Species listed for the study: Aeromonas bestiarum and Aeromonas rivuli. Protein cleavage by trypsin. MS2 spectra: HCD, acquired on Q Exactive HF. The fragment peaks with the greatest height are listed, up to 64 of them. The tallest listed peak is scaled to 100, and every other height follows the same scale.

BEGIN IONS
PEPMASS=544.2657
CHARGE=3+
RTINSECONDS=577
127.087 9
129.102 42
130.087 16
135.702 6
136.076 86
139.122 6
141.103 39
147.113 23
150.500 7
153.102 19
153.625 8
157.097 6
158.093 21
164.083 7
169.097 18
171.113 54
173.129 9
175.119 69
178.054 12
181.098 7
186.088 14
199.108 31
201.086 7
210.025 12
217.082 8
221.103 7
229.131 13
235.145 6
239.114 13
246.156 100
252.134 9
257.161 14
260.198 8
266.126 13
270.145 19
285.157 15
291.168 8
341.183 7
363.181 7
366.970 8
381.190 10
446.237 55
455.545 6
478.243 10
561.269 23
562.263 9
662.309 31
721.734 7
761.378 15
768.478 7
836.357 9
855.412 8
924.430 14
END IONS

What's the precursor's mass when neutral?
Applying (m/z − 1.00728) × 3 yields 1629.775 Da.

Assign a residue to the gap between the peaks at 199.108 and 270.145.
Observed difference: 71.037. Matching residue: alanine (A). Residue mass: 71.037.

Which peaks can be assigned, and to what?
- 175.119: y1 +R
- 246.156: y2 +A
- 446.237: y4 +AE
- 561.269: y5 +D
- 662.309: y6 +T
- 761.378: y7 +V
- 381.190: y7++
- 924.430: y8 +Y
- 199.108: b2 +TP
- 270.145: b3 +A
- 341.183: b4 +A
- 158.093: y1-NH3
- 229.131: y2-NH3
- 181.098: b2-H2O
- 252.134: b3-H2O
- 171.113: a2
- 141.103: internal-PA-CO
- 169.097: internal-PA
- 201.086: internal-AE
- 217.082: internal-TD
- 221.103: internal-TH-H2O
- 239.114: internal-TH
- 266.126: internal-HQ
- 478.243: internal-PAATH
- 136.076: imm(Y)

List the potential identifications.
TPAATHQYVTDAEAR - confident, 99%

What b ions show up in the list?
b2, b3 and b4.

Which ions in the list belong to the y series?
y1, y2, y4, y5, y6, y7 and y8.

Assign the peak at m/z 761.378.
m/z 761.378 is assigned as y7, that is, the last 7 residues (VTDAEAR), charge 1+.

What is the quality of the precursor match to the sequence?
The m/z should be 544.2655 in theory, so the error is +0.4 ppm.